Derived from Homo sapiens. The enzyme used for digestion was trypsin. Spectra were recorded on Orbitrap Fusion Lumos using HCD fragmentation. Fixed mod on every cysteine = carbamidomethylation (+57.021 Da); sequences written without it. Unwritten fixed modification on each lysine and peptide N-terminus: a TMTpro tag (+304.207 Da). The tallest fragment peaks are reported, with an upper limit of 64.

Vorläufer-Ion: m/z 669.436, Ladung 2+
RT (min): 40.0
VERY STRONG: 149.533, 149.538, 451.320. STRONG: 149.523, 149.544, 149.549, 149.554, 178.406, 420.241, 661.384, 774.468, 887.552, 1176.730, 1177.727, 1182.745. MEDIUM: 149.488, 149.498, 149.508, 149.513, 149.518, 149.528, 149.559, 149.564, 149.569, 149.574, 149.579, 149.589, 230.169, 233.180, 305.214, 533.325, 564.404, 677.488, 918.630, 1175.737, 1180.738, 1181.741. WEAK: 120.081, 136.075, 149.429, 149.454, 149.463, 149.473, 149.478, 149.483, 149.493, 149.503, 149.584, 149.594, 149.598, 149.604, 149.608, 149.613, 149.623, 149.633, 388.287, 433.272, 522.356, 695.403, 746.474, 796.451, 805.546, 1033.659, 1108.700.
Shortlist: {"DLAGLLK": "low, 60%", "DIAGLLK": "very low, 35%"}
Mass alone cannot separate the I and L versions.
Observed mass: 1336.857 Da
Ion assignments under the best match:
305.21,cleaved tag
420.24,b1+
451.32,y1+
533.33,b2+
564.40,y2+
661.38,b4+
677.49,y3+
746.47,a5+
774.47,b5+
805.55,y5+
887.55,b6+
918.63,y6+